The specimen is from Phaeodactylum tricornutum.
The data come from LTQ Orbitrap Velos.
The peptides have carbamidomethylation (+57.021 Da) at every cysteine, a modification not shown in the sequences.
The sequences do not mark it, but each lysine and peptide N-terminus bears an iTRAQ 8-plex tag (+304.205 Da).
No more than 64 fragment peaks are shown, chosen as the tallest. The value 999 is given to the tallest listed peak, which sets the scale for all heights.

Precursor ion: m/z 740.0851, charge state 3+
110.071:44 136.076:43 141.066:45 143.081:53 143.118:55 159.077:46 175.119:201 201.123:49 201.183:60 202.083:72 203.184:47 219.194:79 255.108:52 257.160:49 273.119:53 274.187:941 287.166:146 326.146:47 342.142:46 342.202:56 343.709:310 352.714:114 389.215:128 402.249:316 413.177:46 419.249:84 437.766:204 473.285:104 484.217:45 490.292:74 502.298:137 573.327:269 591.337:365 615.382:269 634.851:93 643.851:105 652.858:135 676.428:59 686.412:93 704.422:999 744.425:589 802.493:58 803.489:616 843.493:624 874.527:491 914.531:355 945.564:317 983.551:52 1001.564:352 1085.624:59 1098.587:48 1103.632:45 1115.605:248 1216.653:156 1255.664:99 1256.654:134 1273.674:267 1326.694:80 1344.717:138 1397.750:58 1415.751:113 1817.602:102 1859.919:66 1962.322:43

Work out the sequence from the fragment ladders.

The precursor ion (m/z 740.0851, charge 3+) has a neutral mass of 2217.233 Da.

Reading from the C-terminal end, the y series starts at water plus a proton (19.018):
y1 175.119: +156.101 = R
y2 274.187: +99.068 = V
y3 389.215: +115.028 = D
y4 502.298: +113.083 = L/I
y5 615.382: +113.084 = L/I
y6 744.425: +129.043 = E
y7 843.493: +99.068 = V
y8 914.531: +71.038 = A
y9 1001.564: +87.033 = S
y10 1115.605: +114.041 = N
y11 1216.653: +101.048 = T
y12 1273.674: +57.021 = G
y13 1344.717: +71.043 = A
y14 1415.751: +71.034 = A
Last y -> MH+ (whole peptide): 802.49 = a stretch of undetermined residues

b ladder (N-terminus first), start = proton (1.007):
b2 490.292: +489.285 = maybe A + N, or G + Q, after taking off the terminal +304.21; order not shown
b3 591.337: +101.045 = T
b4 704.422: +113.085 = L/I
b5 803.489: +99.067 = V
b6 874.527: +71.038 = A
b7 945.564: +71.037 = A
b9 1103.632: +158.068 = maybe A + S, or G + T; order not shown

That gives (489.285 Da)TLVAAGTNSAVELLDVR; these steps do not settle the rest. L is written for L/I.

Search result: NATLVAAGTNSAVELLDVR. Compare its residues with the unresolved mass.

(itraq8)-NA accounts for the 489.285 gap (calc. 489.285).
Its calculated mass is 2217.227 Da, and the precursor gives 2217.233.

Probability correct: 99%
Fragment annotation: 141.07 [int GT-H2O], 143.08 [int AA], 159.08 [int GT], 175.12 [y1], 202.08 [int NS], 255.11 [int GTN-H2O], 257.16 [y2-NH3], 273.12 [int GTN], 274.19 [y2], 342.20 [int VEL], 389.22 [y3], 490.29 [b2], 502.30 [y4], 573.33 [b3-H2O], 591.34 [b3], 615.38 [y5], 676.43 [a4], 686.41 [b4-H2O], 704.42 [b4], 744.43 [y6], 803.49 [b5], 843.49 [y7], 874.53 [b6], 914.53 [y8], 945.56 [b7], 983.55 [y9-H2O], 1001.56 [y9], 1085.62 [b9-H2O], 1098.59 [y10-NH3], 1103.63 [b9], 1115.61 [y10], 1216.65 [y11], 1255.66 [y12-H2O], 1256.65 [y12-NH3], 1273.67 [y12], 1326.69 [y13-H2O], 1344.72 [y13], 1397.75 [y14-H2O], 1415.75 [y14]